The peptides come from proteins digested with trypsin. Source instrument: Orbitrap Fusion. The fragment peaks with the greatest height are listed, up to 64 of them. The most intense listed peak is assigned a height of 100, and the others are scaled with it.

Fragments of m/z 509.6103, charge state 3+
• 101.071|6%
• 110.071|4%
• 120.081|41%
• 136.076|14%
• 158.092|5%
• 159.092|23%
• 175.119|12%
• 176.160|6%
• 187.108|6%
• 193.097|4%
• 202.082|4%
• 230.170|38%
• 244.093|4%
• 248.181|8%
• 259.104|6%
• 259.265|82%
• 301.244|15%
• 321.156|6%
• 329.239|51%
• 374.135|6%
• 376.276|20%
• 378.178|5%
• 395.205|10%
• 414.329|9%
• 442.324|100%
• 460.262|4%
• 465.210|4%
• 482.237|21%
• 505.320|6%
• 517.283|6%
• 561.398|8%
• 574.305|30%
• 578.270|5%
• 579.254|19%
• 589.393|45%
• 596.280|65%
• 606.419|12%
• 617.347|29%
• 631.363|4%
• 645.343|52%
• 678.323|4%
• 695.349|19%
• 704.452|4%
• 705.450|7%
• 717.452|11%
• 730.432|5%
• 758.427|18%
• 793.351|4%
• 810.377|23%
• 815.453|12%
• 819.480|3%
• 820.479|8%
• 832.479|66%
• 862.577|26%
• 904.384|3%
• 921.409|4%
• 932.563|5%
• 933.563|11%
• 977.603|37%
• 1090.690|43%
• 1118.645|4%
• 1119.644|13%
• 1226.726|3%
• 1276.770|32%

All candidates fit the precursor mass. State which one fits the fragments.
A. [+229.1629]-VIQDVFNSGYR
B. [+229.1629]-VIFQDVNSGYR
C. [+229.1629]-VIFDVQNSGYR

B. Matched b and y ions by option: 6 for A, 11 for B and 7 for C.

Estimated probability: 0.99
Assigned peaks:
  175.12 y1 +R
  395.21 y3 +GY
  482.24 y4 +S
  596.28 y5 +N
  695.35 y6 +V
  810.38 y7 +D
  329.24 b1 +[+229.1629]-V
  442.32 b2 +I
  589.39 b3 +F
  717.45 b4 +Q
  832.48 b5 +D
  158.09 y1-NH3
  321.16 y2-NH3
  378.18 y3-NH3
  465.21 y4-NH3
  578.27 y5-H2O
  579.25 y5-NH3
  678.32 y6-NH3
  793.35 y7-NH3
  921.41 y8-NH3
  815.45 b5-NH3
  301.24 a1
  414.33 a2
  561.40 a3
  202.08 int. NS
  244.09 int. QD
  259.10 int. NSG
  101.07 Imm-Q
  120.08 Imm-F
  136.08 Imm-Y
  230.17 cleaved tag